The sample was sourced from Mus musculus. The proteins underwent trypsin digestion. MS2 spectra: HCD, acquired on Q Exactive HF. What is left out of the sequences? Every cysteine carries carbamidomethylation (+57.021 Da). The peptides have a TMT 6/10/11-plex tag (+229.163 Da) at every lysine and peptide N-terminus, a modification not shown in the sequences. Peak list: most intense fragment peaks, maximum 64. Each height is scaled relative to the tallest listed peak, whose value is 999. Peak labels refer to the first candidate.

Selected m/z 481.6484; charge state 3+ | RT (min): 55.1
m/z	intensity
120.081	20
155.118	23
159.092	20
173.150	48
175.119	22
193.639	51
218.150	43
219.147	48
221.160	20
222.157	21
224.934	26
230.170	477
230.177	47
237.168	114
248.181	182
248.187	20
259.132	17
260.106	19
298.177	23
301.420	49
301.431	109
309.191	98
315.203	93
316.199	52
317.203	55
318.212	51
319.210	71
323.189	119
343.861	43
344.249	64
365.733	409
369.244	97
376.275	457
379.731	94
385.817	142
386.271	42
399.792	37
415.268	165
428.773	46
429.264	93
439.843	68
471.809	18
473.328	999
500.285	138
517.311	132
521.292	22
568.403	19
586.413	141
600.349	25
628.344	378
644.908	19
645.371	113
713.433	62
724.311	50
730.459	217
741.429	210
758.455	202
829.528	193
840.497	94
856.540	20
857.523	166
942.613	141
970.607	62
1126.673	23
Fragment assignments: 193.639: b1^2+ | 230.170: whole tag | 237.168: y2^2+ | 260.106: internal MQ | 323.189: b3^2+ | 376.275: y1 | 379.731: b4^2+ | 386.271: b1 | 429.264: b5^2+ | 473.328: y2 | 500.285: b2-NH3 | 517.311: b2 | 568.403: y3-H2O | 586.413: y3 | 628.344: b3-NH3 | 645.371: b3 | 730.459: a4 | 741.429: b4-NH3 | 758.455: b4 | 829.528: a5 | 840.497: b5-NH3 | 857.523: b5 | 942.613: a6 | 970.607: b6
ID: RMQLVLPK (confidence 0.99)
Explained intensity: 65% | Bonds covered: 7 of 7 | From protein: Glia-derived nexin (Serpine2, Q07235) | Location: 288-295 | Protein's organism: Mus musculus | Observed mass: 1441.923 Da | Order not fixed by the main ion series: none